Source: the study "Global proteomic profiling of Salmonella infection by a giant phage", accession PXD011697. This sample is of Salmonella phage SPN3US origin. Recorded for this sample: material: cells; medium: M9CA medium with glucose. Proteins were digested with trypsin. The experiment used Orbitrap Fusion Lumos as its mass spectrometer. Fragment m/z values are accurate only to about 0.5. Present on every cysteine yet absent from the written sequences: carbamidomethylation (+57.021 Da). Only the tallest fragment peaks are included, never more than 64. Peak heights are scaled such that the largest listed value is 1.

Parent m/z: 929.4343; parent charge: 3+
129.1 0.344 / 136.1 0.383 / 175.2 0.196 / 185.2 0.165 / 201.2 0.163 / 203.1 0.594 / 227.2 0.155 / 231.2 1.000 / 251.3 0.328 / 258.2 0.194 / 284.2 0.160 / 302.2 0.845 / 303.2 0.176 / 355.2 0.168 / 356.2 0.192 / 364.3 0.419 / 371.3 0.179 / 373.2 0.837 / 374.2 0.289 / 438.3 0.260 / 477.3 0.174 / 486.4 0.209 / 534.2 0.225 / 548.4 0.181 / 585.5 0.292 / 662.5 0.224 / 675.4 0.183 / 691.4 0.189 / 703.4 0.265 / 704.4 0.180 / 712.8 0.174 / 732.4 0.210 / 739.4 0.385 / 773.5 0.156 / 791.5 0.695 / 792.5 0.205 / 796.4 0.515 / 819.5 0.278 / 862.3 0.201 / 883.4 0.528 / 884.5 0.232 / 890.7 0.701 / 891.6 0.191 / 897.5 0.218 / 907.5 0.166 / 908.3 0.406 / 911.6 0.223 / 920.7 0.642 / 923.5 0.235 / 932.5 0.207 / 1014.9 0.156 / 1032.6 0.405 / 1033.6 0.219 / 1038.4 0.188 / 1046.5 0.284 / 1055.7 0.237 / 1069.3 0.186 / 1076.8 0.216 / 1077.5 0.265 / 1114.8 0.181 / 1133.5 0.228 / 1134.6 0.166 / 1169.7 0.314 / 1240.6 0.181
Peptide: none found
Precursor neutral mass: 2785.281 Da